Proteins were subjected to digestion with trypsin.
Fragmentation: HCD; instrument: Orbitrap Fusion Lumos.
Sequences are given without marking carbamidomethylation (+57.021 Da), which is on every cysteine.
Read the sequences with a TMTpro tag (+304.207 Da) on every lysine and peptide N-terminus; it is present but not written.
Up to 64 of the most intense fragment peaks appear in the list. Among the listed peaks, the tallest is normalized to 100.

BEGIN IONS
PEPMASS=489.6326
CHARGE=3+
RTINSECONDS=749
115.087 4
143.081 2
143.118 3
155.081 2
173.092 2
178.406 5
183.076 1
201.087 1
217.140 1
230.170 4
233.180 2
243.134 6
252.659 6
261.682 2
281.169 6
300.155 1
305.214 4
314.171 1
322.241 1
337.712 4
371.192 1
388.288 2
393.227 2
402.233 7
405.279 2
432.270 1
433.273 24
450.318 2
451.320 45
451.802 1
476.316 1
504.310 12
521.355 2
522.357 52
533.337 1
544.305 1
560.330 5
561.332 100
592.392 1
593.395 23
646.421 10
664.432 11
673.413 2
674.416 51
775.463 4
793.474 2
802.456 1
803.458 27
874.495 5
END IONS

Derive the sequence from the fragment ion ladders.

The precursor at m/z 489.6326 with charge 3+ has a neutral mass of 1465.876 Da.

With water plus a proton (19.018) as the starting point, the y ladder from the C-terminus reads:
y1 451.320: +432.302 = K(+304.21)
y2 522.357: +71.037 = A
y3 593.395: +71.038 = A
y4 664.432: +71.037 = A
y5 793.474: +129.042 = E
Taking the last y ion from MH+ leaves 673.41 = an unassigned stretch

b ladder, starting at 1.007 for a proton, read from the N-terminus:
b1 433.273: +432.266 = Q with the terminal +304.21
b2 504.310: +71.037 = A
b3 561.332: +57.022 = G
b4 674.416: +113.084 = L/I
b5 803.458: +129.042 = E
b6 874.495: +71.037 = A
From the final b ion to the whole peptide (MH+ minus water): 574.38 = an unassigned stretch

The assignment is QAGLEAAAK, and calculation gives its mass as 1465.875 Da. These steps cannot tell L from I.

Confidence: confident, 99%
Assignments: 561.332 b(3); 522.357 y(2); 674.416 b(4); 451.320 y(1); 803.458 b(5); 433.273 b(1); 593.395 y(3); 504.310 b(2); 664.432 y(4); 646.421 y(4)-H2O; 243.134 int(LE); 874.495 b(6); 775.463 y(5)-H2O; 115.087 int(AA-CO); 305.214 tag ion; 173.092 int(EA-CO); 793.474 y(5); 261.682 y(2)++; 405.279 a(1); 143.081 int(AA); 300.155 int(GLE); 371.192 int(AGLE); 476.316 a(2); 183.076 int(EA-H2O); 544.305 b(3)-NH3; 201.087 int(EA); 533.337 a(3); 314.171 int(LEA)